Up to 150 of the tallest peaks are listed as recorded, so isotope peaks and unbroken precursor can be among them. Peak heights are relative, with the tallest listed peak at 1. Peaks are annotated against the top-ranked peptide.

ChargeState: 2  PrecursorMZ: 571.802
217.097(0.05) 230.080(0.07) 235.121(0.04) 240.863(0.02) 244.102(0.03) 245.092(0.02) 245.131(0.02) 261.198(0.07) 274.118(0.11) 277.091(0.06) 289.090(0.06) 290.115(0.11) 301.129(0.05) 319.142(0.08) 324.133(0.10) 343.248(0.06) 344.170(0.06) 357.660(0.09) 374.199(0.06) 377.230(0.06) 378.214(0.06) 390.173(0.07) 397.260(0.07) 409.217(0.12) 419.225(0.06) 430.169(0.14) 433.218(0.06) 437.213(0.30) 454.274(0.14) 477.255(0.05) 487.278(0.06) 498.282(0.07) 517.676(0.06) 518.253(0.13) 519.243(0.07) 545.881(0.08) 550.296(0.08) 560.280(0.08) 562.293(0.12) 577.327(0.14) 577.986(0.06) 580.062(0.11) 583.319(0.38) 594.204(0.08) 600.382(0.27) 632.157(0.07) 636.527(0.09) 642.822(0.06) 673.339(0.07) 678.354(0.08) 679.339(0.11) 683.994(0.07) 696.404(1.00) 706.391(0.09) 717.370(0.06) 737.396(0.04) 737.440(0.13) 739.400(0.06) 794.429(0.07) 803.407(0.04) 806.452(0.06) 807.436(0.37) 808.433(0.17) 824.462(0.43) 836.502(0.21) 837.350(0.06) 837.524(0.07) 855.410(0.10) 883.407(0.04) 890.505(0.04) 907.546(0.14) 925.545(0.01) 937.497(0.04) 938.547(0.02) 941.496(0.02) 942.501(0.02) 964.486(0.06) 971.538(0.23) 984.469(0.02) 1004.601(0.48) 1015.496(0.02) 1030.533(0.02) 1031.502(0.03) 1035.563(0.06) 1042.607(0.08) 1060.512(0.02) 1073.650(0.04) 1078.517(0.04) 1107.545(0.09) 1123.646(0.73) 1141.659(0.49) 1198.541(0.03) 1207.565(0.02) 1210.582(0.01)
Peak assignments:
- y3, 397.260
- y4, 454.274
- y5, 583.319
- y6, 696.404
- y7, 824.462
- y8, 971.538
- b3, 319.142
- b5, 560.280
- b8, 883.407
- y7-H2O, 806.452
- y7-NH3, 807.436
- y8-H2O^2, 477.255
- b3-H2O, 301.129
- b4-NH3, 430.169
- a8, 855.410
- int EGH, 324.133
- int LEGH, 437.213
- y7-NH3 iso1, 808.433
Matches: {"GNFQLEGHLK": "almost certain"}
Modified residues: none | Species: Mus musculus | Residues whose order the peaks leave open: G1-N2, L9-K10

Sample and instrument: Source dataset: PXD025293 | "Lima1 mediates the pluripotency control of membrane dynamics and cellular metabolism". Sample organism: Mus musculus. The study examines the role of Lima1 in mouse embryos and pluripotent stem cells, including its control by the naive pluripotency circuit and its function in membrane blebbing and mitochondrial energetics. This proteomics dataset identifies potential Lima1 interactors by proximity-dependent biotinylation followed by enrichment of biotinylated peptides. Conditions of this sample: treatment: proximity-dependent biotinylation of Lima1 interactors; extract: anti-biotin antibody enrichment of biotinylated peptides. The enzyme used for digestion was trypsin. The measurements were made on timsTOF Pro. Multiply charged fragments may be listed at their singly charged m/z, since the data were charge-deconvoluted.